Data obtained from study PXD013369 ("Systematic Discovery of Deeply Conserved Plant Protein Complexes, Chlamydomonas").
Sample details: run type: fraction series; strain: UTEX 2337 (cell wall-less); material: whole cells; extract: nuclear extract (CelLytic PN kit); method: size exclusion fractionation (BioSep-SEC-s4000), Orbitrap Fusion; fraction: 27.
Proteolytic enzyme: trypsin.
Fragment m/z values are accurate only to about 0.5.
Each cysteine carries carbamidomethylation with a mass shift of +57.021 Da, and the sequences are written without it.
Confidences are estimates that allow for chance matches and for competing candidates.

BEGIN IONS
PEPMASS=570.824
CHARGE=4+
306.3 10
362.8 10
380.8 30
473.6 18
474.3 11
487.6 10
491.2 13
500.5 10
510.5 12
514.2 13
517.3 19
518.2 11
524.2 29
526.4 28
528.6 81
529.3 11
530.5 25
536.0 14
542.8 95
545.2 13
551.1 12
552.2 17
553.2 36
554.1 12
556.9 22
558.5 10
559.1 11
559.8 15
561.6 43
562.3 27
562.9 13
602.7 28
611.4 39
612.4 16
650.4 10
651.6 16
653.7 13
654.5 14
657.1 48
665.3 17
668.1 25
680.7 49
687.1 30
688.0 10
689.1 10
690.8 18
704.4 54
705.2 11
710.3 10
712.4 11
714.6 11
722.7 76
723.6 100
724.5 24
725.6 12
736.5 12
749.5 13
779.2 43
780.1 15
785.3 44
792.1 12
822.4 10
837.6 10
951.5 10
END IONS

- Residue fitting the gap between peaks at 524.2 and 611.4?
  Subtraction gives 87.2, which matches the residue mass of serine (S) (87.0).

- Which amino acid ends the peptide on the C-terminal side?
  Arginine (R).

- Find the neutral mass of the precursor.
  By the relation M = (m/z − 1.00728) × 4, M is 2279.267 Da.

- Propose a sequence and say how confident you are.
  #1 LGAAYHVPHGLANAALISHVIR	almost certain

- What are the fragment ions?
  [(524.2, "y4"), (559.1, "b11^2"), (611.4, "y5"), (612.4, "y5 M+1"), (651.6, "b13^2"), (657.1, "y18^3"), (668.1, "y13^2"), (680.7, "y19^3"), (687.1, "b14^2"), (704.4, "y20^3"), (712.4, "b7"), (722.7, "b15^2"), (736.5, "y14^2"), (779.2, "b16^2"), (785.3, "y15^2"), (837.6, "y7")]

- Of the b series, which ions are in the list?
  b7, b11, b13, b14, b15 and b16.

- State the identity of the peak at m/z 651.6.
  m/z 651.6: b13^2, the first 13 residues (LGAAYHVPHGLAN), charge 2+.

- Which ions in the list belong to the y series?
  y4, y5, y7, y13, y14, y15, y18, y19 and y20.